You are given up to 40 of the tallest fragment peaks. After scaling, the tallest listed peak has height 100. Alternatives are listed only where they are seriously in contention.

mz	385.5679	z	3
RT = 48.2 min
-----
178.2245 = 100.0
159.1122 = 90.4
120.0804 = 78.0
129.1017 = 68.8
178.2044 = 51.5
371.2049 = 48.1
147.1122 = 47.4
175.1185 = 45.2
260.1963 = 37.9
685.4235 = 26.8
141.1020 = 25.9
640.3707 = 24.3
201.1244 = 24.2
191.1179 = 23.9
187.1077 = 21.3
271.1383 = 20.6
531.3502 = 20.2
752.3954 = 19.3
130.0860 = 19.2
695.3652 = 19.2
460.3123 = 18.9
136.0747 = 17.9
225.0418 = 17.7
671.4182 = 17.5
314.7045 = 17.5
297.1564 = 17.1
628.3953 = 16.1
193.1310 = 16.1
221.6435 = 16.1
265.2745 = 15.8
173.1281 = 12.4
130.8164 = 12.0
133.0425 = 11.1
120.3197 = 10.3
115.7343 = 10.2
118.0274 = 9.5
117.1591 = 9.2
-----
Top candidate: GK(+114.04)AVGPASILK [near certain, 99%]
Error: -0.0 ppm | Intensity explained: 30% | Bonds covered: 7 of 10 | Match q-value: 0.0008 | Neutral mass: 1153.682 Da | Residues the ladder does not order: G1-A3, S8-I9
Explained peaks: [(129.1017, "y1-H2O"), (130.0860, "y1-NH3"), (147.1122, "y1"), (260.1963, "y2"), (314.7045, "y6²⁺"), (371.2049, "b3"), (460.3123, "y4"), (531.3502, "y5"), (628.3953, "y6"), (685.4235, "y7")]

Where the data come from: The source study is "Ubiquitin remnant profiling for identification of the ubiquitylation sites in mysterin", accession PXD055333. Origin (species): Homo sapiens. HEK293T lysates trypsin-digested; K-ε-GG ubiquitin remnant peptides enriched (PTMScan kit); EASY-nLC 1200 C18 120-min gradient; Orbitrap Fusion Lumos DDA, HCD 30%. Sample conditions: strain: HEK293T; material: cells; genotype: mysterin wild type overexpression; extract: K-ε-GG ubiquitin remnant peptide enrichment. Cleavage enzyme: trypsin. Run on Orbitrap Fusion Lumos, fragmented with HCD.